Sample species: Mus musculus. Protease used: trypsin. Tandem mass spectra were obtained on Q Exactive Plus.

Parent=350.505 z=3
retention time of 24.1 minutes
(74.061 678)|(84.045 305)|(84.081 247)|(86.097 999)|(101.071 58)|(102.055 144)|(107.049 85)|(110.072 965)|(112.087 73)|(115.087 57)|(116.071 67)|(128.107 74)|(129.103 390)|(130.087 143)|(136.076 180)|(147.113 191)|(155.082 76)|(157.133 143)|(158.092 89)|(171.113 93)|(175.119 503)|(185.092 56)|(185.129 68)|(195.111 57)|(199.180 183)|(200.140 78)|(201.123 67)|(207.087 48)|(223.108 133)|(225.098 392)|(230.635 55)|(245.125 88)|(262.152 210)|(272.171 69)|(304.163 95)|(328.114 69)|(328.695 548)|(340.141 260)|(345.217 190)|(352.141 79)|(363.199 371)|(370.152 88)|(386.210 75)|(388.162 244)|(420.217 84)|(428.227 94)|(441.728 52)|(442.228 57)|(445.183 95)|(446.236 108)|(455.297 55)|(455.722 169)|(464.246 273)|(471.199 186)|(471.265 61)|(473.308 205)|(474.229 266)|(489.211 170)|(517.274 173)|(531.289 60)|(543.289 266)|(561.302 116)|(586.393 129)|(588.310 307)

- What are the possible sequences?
  HSYTPTTSR - 0.99

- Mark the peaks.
  y1 +R 175.119
y2 +S 262.152
y3 +T 363.199
y4 +T 464.246
y5 +P 561.302
b2 +HS 225.098
b3 +Y 388.162
b4 +T 489.211
y1-NH3 158.092
y2-NH3 245.125
y4-H2O 446.236
y5-H2O 543.289
b2-H2O 207.087
b3-H2O 370.152
b4-H2O 471.199
immonium T 74.061
immonium H 110.072
immonium R-NH3 112.087
immonium Y 136.076

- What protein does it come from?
  Actin-binding LIM protein 1 (Ablim1, Q8K4G5), residues 508 to 516.

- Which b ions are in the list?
  b2, b3 and b4.

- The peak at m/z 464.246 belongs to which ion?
  Ion: y4. m/z: 464.246. Corresponds to the last 4 residues (TTSR), charge 1+.